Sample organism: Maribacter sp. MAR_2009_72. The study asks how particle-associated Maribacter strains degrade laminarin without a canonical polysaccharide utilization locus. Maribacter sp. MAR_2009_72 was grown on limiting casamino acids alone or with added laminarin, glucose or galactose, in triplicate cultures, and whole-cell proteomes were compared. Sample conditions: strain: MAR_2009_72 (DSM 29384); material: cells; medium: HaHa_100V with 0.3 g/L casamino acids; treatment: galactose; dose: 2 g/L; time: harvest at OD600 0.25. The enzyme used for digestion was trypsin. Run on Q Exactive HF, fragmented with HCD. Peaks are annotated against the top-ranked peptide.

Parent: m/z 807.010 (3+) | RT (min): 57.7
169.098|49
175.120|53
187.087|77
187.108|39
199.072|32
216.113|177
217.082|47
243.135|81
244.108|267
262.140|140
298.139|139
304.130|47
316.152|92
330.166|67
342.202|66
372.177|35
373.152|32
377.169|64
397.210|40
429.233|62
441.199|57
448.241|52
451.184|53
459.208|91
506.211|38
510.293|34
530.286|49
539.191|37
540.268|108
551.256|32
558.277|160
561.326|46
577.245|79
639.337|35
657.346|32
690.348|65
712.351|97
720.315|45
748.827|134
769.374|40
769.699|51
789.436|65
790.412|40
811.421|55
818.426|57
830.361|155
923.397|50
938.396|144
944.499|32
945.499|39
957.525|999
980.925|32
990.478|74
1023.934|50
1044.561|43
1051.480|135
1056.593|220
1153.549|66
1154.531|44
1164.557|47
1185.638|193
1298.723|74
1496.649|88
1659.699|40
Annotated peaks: 262.14 is y2; 377.17 is y3; 506.21 is y4; 577.25 is y5; 818.43 is y7; 990.48 is y9; 1153.55 is y10; 720.32 is y13^2+; 1496.65 is y14; 748.83 is y14^2+; 1659.70 is y15; 830.36 is y15^2+; 923.40 is y16^2+; 1023.93 is y18^2+; 244.11 is b2; 373.15 is b3; 216.11 is a2
Possible identities: {"GWESNWYGGNDYGDKLAEDDK": "99%"}
PTMs: none; Calculated mass: 2418.0036 Da; Share of listed intensity explained: 27%; Backbone bonds with an ion: 13 of 20; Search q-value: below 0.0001